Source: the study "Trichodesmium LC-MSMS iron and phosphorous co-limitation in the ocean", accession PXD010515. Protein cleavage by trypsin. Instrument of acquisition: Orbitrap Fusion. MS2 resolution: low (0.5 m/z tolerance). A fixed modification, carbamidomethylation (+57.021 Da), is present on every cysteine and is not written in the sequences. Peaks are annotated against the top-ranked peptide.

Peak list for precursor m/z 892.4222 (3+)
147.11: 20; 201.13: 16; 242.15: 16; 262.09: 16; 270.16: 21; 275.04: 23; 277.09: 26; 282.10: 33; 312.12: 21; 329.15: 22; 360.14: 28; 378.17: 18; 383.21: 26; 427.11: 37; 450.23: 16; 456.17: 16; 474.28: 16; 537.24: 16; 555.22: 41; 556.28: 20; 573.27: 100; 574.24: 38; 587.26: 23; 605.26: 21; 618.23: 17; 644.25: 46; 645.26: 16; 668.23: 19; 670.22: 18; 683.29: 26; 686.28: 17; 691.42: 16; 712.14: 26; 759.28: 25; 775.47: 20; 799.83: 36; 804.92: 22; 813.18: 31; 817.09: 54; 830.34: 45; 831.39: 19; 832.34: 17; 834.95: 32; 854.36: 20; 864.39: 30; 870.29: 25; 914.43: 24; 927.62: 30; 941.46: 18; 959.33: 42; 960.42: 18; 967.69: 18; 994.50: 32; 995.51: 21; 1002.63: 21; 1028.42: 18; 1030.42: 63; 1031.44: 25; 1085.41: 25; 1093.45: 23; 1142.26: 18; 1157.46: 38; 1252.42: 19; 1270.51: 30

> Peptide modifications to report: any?
No, none to report.

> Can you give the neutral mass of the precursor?
Taking the proton mass 1.00728 off the m/z and then multiplying by 3 gives 2674.245 Da.

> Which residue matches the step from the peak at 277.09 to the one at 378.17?
The interval measures 101.08 and matches threonine (T), residue mass 101.05.

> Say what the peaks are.
y5: 573.27
y10: 1030.42
y6: 644.25
y8: 830.34
y9: 959.33
y5-H2O: 555.22
y5 13C: 574.24
b3-H2O: 360.14
b2: 277.09
y10 13C: 1031.44
y7: 759.28
b9-NH3 or b17-H2O^2: 914.43
y21^2: 1093.45
b5-H2O: 587.26
b5: 605.26
y1: 147.11
y8 13C: 831.39
y9 13C: 960.42
b3: 378.17
y6 13C: 645.26
y2: 262.09

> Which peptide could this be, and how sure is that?
FETINPATGEVICNVAEADAPDVDK (0.99)

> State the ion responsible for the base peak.
Assignment for m/z 573.27: y5, i.e. the last 5 residues (PDVDK), charge 1+.

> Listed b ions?
b2, b3 and b5.

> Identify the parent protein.
Aldehyde dehydrogenase (Acceptor) (Tery_2599, Q111M9), residues 33 to 57.